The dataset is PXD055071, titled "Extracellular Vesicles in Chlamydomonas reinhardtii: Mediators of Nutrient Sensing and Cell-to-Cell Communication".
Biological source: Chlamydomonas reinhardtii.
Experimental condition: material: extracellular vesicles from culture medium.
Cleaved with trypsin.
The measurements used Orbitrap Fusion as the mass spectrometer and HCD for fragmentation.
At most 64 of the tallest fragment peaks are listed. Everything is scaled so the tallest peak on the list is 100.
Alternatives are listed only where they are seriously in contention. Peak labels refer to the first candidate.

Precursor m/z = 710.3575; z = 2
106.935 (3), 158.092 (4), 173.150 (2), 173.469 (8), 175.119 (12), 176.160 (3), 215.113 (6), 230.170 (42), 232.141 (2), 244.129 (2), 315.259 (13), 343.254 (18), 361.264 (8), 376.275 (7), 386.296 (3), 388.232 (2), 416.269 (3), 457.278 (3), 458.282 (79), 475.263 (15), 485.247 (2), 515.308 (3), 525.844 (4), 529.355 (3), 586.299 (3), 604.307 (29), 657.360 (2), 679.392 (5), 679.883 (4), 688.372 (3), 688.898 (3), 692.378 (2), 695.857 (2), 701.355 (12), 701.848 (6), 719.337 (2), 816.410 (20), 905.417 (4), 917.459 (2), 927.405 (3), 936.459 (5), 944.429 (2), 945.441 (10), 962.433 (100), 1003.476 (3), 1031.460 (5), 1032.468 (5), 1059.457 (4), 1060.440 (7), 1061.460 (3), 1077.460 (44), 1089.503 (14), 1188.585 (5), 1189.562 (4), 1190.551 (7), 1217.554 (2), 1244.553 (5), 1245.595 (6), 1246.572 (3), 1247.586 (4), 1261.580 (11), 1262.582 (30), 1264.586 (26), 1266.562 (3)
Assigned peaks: {"y1": 175.119, "y2": 232.141, "y4": 388.232, "y5": 475.263, "y6": 604.307, "y7": 719.337, "y8": 905.417, "y9": 962.433, "y10": 1077.460, "b1": 343.254, "b2": 458.282, "b3": 515.308, "b5": 816.410, "b6": 945.441, "b8": 1089.503, "b9": 1188.585, "b10": 1245.595, "y1-NH3": 158.092, "y2-NH3": 215.113, "y6-H2O": 586.299, "y9-H2O": 944.429, "y10-H2O": 1059.457, "y10-NH3": 1060.440, "a1": 315.259, "a6": 917.459, "precursor-H2O++": 701.355, "precursor-NH3++": 701.848, "int. SGV": 244.129, "cleaved tag": 230.170}
Best match: (tmt)-IN(deam)GWDESGVGR (prob. 99%)
PTMs: a TMT 6/10/11-plex tag on the N-terminus and deamidation on N2 | Chemical formula: C58[13C]4H95N16[15N]O21 | Explained intensity: 71% | Cleavages seen: 10 of 10 | Measured neutral mass: 1418.700 Da